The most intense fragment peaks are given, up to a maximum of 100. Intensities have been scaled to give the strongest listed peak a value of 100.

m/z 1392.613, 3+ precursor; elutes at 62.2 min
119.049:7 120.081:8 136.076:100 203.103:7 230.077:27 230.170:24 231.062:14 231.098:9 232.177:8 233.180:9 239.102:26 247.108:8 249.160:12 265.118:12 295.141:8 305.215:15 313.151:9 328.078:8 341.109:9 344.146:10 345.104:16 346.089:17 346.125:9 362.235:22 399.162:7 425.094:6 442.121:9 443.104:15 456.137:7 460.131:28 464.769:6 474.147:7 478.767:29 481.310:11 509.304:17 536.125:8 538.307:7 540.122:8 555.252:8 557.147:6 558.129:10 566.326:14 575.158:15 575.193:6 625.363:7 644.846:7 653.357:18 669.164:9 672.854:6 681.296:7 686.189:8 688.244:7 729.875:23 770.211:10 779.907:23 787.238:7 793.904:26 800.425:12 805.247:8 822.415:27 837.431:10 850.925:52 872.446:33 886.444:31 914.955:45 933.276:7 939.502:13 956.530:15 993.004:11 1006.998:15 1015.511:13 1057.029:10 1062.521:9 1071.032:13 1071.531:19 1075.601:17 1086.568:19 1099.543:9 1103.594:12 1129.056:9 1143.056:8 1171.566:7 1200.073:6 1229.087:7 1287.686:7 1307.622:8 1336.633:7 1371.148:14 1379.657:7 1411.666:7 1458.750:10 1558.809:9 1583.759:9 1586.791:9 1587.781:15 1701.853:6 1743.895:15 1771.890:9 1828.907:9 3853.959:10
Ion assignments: 136.08 is immonium Y, 850.93 is b14++, 914.96 is b16++, 886.44 is b15++, 478.77 is b6++, 460.13 is internal DNDD, 230.08 is internal DN, 822.42 is b13++, 793.90 is b12++, 239.10 is y2+, 729.88 is b11++, 362.24 is b1+, 1071.53 is b19++ isotope, 1086.57 is b7-NH3+, 653.36 is b4+, 346.09 is internal DDD, 509.30 is b2+, 1075.60 is a7+, 345.10 is internal DND, 1007.00 is b18++, 305.22 is whole tag, 956.53 is b6+, 1743.90 is a15+, 231.06 is internal DD, 566.33 is b3+, 1071.03 is b19++, 939.50 is b6-NH3+, 800.43 is b5+, 1103.59 is b7+, 265.12 is internal YT, 481.31 is a2+, 1458.75 is b11+, 344.15 is internal DDL, 1062.52 is b19-NH3++, 231.10 is internal TE, 1586.79 is b12+, 1558.81 is a12+, 1828.91 is b16+, 1771.89 is b15+, 346.13 is internal TED, 313.15 is internal PSQ, 1099.54 is b20++, 1143.06 is b21++, 120.08 is immonium F, 295.14 is internal PSQ-H2O, 247.11 is internal YT-H2O, 1307.62 is b26++, 203.10 is internal TE-CO, 625.36 is a4+, 1379.66 is b28++, 474.15 is internal EDND, 1171.57 is b22++, 1287.69 is b9+, 1200.07 is b23++, 672.85 is b10++
Candidate: (+304.21)-GFGSFRFPSGNQGGAGPSQGSGGGTGGSVYTEDNDDDLYG (99%)
Molecular formula: C171[13C]7H256N48[15N]2O67; Monoisotopic mass: 4174.8337 Da; Share of listed intensity explained: 67%; Cleavages seen: 24 of 39; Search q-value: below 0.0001; Order not fixed by the main ion series: P8-S9, P17-S18, G24-G26, G27-S28, V29-L38, Y39-G40

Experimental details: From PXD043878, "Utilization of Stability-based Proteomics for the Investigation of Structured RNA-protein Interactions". Species: Homo sapiens. Recorded for this sample: strain: LNCaP; material: nuclear lysate. Protein cleavage by trypsin. Acquired on Orbitrap Exploris 480 with HCD.